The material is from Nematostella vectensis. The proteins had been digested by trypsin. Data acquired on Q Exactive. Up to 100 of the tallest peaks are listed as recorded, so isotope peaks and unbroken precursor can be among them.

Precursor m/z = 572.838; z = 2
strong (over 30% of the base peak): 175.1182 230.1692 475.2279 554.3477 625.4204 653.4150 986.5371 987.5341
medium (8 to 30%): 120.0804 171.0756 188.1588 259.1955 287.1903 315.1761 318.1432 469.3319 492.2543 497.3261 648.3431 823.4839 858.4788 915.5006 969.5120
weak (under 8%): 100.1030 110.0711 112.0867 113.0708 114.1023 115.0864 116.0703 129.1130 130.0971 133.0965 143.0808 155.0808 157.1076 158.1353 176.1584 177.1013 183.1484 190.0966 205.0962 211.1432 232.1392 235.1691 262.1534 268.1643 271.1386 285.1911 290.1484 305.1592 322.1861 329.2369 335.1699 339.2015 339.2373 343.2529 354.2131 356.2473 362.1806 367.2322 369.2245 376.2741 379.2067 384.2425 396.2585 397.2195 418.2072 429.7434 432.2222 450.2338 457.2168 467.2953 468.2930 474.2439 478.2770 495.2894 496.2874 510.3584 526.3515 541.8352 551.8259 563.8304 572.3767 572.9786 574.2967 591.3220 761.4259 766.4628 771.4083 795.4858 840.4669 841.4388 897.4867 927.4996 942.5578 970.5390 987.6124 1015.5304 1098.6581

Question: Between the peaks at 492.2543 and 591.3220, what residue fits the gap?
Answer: Here the gap is 99.0677, a match for valine (V) with its residue mass of 99.0684.

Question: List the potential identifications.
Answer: {"(+229.16)-GPIGVP(+15.99)GFR": "strong"}

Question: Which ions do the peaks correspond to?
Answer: imm. R-NH3 (112.0867) | imm. F (120.0804) | imm. R (129.1130) | internal P(+15.99)G-CO (143.0808) | y1-H2O (157.1076) | internal P(+15.99)G (171.0756) | y1 (175.1182) | internal GF-CO (177.1013) | internal PI-CO (183.1484) | internal GF (205.0962) | internal PI (211.1432) | whole tag (230.1692) | a1 (259.1955) | internal PIG (268.1643) | b1 (287.1903) | y2-NH3 (305.1592) | internal P(+15.99)GF (318.1432) | y2 (322.1861) | a2 (356.2473) | y3-NH3 (362.1806) | internal PIGV (367.2322) | y3 (379.2067) | b2 (384.2425) | y8 2+ (429.7434) | a3 (469.3319) | y4-H2O (474.2439) | y4-NH3 (475.2279) | y4 (492.2543) | b3 (497.3261) | a4 (526.3515) | b4 (554.3477) | p-H2O 2+ (563.8304) | y5 (591.3220) | a5 (625.4204) | y6 (648.3431) | b5 (653.4150) | y7 (761.4259) | b6 (766.4628) | a7 (795.4858) | b7 (823.4839) | y8 (858.4788)

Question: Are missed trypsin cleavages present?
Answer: No, none.

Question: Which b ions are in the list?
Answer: b1, b2, b3, b4, b5, b6 and b7.

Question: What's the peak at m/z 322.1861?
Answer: The peak at m/z 322.1861 comes from y2, that is, the last 2 residues (FR), charge 1+.